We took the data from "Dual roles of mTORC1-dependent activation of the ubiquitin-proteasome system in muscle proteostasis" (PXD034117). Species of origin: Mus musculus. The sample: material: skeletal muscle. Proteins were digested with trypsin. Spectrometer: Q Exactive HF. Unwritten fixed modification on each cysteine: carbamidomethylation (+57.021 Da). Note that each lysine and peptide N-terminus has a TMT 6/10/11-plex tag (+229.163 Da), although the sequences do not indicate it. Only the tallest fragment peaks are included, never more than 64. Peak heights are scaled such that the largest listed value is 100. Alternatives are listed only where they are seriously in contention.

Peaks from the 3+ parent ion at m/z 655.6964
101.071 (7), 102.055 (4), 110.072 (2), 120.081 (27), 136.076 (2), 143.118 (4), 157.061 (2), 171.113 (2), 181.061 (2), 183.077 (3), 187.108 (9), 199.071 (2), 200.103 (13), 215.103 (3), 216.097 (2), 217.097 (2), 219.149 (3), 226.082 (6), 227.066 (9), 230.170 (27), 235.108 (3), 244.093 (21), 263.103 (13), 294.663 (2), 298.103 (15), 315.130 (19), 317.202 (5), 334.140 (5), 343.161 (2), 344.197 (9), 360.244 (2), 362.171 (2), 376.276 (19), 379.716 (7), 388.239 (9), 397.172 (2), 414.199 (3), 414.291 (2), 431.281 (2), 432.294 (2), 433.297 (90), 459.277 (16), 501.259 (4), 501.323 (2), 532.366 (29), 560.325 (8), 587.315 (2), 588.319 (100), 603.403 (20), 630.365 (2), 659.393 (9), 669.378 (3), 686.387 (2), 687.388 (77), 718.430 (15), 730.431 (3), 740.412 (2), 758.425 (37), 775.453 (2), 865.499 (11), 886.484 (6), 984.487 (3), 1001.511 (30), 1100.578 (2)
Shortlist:
* SAAEVAQDVFDAVGK | 99%
Modifications: only the fixed ones
Chemical formula: C81[13C]8H143N19[15N]2O28
Cleavages seen: 14 of 14
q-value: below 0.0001
Precursor neutral mass: 1964.067 Da
Order taken from the database: none
Annotated peaks: 101.071: imm(Q); 102.055: imm(E); 120.081: imm(F); 143.118: int VA-CO; 171.113: int VA; 187.108: int DV-CO; 200.103: int AQ; 215.103: int DV; 216.097: int QD-CO; 230.170: tag ion; 235.108: int FD-CO; 244.093: int QD; 263.103: int FD; 315.130: int AQD; 317.202: b1; 334.140: int FDA; 343.161: int QDV; 360.244: a2; 362.171: int DVF; 376.276: y1; 388.239: b2; 414.199: int VAQD; 431.281: a3; 433.297: y2; 459.277: b3; 532.366: y3; 560.325: a4; 588.319: b4; 603.403: y4; 659.393: a5; 669.378: b5-H2O; 687.388: b5; 718.430: y5; 730.431: a6; 740.412: b6-H2O; 758.425: b6; 865.499: y6; 886.484: b7; 984.487: b8-NH3; 1001.511: b8; 1100.578: b9